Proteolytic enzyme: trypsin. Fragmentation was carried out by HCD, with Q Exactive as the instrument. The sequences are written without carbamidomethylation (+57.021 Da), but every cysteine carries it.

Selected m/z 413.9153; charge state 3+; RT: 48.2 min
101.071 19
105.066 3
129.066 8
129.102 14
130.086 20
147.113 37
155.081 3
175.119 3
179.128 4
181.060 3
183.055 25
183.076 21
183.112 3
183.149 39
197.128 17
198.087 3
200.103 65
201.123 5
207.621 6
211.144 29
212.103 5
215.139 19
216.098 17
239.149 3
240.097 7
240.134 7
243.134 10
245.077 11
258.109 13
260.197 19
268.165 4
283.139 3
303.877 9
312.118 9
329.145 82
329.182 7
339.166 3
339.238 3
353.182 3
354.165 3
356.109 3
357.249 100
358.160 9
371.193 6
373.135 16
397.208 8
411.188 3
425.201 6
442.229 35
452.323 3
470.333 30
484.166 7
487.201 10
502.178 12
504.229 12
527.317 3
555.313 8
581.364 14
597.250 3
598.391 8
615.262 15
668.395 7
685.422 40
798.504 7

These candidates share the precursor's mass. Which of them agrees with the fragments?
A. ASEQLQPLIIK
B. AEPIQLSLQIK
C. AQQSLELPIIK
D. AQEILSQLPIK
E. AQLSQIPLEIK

D
Per candidate, the matched b and y ions number 2 for A, 2 for B, 4 for C, 12 for D and 3 for E.

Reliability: 99%
Peak identities: y3 357.249; b3 329.145; b2 200.103; y6 685.422; internal LP-CO 183.149; y1 147.113; b4 442.229; y4 470.333; internal LP 211.144; b2-NH3 183.076; y1-NH3 130.086; internal EI-CO 215.139; immonium Q 101.071; y2 260.197; internal SQ 216.098; y1-H2O 129.102; y5-NH3 581.364; internal QE 258.109; internal EI 243.134; b3-NH3 312.118; b5 555.313; y5 598.391; y6-NH3 668.395; internal QE-H2O 240.097; internal LSQ 329.182; y7 798.504; internal QEI 371.193; b4-NH3 425.201; internal LS 201.123; y3++ 179.128; y4-H2O 452.323; y3-H2O 339.238; a5 527.317; internal SQ-H2O 198.087; internal QEI-H2O 353.182; internal LS-H2O 183.112